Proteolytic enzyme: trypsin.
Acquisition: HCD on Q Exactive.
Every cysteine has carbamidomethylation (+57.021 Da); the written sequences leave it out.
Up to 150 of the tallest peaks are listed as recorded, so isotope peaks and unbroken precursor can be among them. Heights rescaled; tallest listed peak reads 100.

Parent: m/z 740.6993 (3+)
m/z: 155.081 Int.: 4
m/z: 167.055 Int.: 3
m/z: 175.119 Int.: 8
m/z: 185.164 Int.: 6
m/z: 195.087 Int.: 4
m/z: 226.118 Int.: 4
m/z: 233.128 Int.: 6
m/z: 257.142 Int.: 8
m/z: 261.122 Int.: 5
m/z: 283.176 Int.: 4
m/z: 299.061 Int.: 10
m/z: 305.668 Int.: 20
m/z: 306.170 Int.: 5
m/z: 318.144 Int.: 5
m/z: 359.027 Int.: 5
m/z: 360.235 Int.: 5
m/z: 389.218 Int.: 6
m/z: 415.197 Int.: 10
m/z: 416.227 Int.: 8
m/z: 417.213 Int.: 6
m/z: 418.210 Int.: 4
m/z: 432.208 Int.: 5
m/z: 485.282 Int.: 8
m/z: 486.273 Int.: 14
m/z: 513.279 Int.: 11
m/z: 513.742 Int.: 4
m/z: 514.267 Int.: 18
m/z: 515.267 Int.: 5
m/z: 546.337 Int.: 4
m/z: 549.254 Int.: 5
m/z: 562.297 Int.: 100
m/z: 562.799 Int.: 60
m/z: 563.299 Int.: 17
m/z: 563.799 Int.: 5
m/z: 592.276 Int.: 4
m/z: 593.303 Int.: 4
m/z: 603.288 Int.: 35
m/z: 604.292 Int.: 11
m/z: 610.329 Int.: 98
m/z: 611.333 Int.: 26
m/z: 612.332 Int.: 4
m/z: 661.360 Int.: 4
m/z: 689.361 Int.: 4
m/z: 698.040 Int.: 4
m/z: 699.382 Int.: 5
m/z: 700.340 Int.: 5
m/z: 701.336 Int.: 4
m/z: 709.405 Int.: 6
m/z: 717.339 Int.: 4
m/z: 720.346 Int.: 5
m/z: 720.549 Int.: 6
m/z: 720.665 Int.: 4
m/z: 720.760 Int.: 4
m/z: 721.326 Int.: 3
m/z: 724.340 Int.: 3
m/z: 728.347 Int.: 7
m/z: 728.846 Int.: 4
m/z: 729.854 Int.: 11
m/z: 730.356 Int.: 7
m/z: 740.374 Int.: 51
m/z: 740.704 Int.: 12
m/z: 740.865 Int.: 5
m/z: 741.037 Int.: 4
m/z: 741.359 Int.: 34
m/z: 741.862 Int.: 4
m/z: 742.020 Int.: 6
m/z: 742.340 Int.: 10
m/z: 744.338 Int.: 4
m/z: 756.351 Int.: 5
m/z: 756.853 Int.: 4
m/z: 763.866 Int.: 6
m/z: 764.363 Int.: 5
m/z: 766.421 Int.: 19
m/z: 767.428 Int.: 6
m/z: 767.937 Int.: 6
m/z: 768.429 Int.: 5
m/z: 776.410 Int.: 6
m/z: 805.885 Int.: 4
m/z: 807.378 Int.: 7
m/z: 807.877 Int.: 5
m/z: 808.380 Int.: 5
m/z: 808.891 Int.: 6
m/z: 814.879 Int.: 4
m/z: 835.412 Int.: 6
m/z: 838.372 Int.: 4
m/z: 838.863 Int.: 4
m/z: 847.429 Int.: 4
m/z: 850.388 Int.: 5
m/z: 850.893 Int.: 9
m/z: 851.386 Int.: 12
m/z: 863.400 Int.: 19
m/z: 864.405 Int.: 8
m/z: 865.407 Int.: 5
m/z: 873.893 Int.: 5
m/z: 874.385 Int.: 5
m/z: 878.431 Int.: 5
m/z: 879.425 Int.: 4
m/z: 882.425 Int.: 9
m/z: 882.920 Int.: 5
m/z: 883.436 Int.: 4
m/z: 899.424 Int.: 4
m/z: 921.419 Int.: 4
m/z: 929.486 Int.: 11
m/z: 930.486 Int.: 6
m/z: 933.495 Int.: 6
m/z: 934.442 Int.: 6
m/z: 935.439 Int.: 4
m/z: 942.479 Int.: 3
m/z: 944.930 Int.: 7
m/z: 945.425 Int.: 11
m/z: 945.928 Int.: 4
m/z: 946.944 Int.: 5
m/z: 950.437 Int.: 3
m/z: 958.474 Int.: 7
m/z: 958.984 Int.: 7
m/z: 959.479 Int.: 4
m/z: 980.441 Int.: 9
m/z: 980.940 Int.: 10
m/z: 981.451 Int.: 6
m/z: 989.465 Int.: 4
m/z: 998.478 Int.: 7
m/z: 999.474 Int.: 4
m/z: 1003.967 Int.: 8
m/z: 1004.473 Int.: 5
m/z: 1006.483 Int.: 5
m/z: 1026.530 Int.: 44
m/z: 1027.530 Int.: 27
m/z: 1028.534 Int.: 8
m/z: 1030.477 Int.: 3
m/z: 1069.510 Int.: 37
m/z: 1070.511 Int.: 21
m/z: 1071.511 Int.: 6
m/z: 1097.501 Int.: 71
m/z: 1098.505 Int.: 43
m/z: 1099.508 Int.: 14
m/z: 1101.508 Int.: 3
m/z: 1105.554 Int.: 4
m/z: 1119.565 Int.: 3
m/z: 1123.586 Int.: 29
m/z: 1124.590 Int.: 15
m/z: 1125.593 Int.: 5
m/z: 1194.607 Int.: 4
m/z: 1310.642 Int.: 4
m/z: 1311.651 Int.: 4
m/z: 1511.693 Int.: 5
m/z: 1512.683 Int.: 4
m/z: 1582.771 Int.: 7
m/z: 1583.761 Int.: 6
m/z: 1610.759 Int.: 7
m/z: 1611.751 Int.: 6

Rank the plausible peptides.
{"YRAPDPYYAPPYGVPPPGSR": "high"}

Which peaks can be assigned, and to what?
562.297 [y11++], 610.329 [y6], 1097.501 [b9], 562.799 [y11++ isotope], 1026.530 [y10], 1098.505 [b9 isotope], 1069.510 [a9], 603.288 [b5], 1123.586 [y11], 1027.530 [y10 isotope], 611.333 [y6 isotope], 1070.511 [a9 isotope], 305.668 [y6++], 863.400 [b7], 766.421 [y8], 514.267 [int(PPYGV)], 563.299 [y11++ 2nd isotope], 1124.590 [y11 isotope], 1099.508 [b9 2nd isotope], 740.704 [p+++], 604.292 [b5 isotope], 929.486 [y9], 513.279 [y5], 415.197 [int(PPYG)], 864.405 [b7 isotope], 175.119 [y1], 257.142 [y5++], 1028.534 [y10 2nd isotope], 416.227 [y4], 1610.759 [b14], 1582.771 [a14], 1611.751 [b14 isotope], 1071.511 [a9 2nd isotope], 767.428 [y8 isotope], 417.213 [int(PYGV)], 233.128 [int(PY-CO)], 835.412 [a7], 930.486 [y9 isotope], 709.405 [y7], 700.340 [b6], 1125.593 [y11 2nd isotope], 318.144 [int(PYG)], 768.429 [y8 2nd isotope], 1511.693 [b13], 306.170 [y6++ isotope], 756.351 [b13++], 515.267 [int(PPYGV) isotope], 549.254 [b9++], 563.799 [y11++ 3rd isotope], 865.407 [b7 2nd isotope], 432.208 [b7++], 261.122 [int(PY)], 805.885 [b14++], 155.081 [int(PG)], 513.742 [b8++], 612.332 [y6 2nd isotope], 756.853 [b13++ isotope], 593.303 [y6-NH3], 592.276 [int(PYYAP)], 741.037 [p+++ isotope]

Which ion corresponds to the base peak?
Identity of m/z 562.297: y11++ - the last 11 residues (PPYGVPPPGSR), charge 2+.